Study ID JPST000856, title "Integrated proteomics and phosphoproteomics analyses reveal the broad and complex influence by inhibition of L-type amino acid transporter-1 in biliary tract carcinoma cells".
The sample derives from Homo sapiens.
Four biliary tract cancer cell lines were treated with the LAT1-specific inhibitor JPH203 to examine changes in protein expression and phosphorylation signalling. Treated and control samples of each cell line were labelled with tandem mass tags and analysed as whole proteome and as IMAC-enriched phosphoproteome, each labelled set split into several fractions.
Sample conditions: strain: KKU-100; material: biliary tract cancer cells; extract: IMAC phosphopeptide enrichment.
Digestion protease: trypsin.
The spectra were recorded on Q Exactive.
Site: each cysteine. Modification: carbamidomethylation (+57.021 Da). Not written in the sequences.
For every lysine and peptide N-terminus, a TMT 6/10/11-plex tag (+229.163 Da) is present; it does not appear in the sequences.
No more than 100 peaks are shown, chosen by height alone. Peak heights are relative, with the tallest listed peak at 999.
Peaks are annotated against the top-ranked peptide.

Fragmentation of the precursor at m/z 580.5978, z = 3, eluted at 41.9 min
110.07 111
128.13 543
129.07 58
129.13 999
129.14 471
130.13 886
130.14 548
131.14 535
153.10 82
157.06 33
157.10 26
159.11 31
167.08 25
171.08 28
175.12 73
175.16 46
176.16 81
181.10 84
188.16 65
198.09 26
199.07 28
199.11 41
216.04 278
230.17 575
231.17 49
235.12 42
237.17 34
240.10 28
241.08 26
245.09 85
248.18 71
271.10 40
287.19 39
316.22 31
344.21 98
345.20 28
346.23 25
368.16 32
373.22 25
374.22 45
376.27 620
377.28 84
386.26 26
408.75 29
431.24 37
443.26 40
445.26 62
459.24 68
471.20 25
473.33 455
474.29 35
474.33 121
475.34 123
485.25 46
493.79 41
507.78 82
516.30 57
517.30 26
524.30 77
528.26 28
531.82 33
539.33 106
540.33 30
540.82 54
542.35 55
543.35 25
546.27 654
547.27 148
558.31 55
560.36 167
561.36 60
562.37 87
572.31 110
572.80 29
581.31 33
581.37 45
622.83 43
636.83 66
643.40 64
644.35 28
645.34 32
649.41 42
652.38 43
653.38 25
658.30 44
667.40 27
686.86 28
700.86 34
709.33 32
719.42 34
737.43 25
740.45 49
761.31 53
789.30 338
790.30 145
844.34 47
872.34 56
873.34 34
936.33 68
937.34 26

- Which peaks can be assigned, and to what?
  * 129.13 = tag reporter
* 130.13 = tag reporter
* 546.27 = b4
* 376.27 = y1
* 230.17 = cleaved tag
* 130.14 = tag reporter
* 128.13 = tag reporter
* 131.14 = tag reporter
* 129.14 = tag reporter
* 473.33 = y2
* 789.30 = b5
* 216.04 = Imm-Y(ph)
* 560.36 = y3
* 547.27 = b4 iso1
* 790.30 = b5 iso1
* 474.33 = y2 iso1
* 377.28 = y1 iso1
* 936.33 = b6
* 643.40 = y4-64
* 561.36 = y3 iso1
* 872.34 = b6-64
* 542.35 = y3-18
* 761.31 = a5
* 231.17 = cleaved tag iso1
* 740.45 = y5-64
* 374.22 = b2
* 287.19 = b1
* 431.24 = b3
* 237.17 = y2^2
* 873.34 = b6-64 iso1
* 345.20 = y4-18^2
* 528.26 = b4-18
* 937.34 = b6 iso1
* 346.23 = a2
* 543.35 = y3-18 iso1

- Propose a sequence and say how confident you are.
  GSGDY(ph)M(ox)PM(ox)SPK, high

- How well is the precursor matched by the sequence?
  Against the calculated m/z of 580.5977, the error is +0.2 ppm.

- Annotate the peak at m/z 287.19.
  Ion: b1. m/z: 287.19. Corresponds to the first residue (G), charge 1+.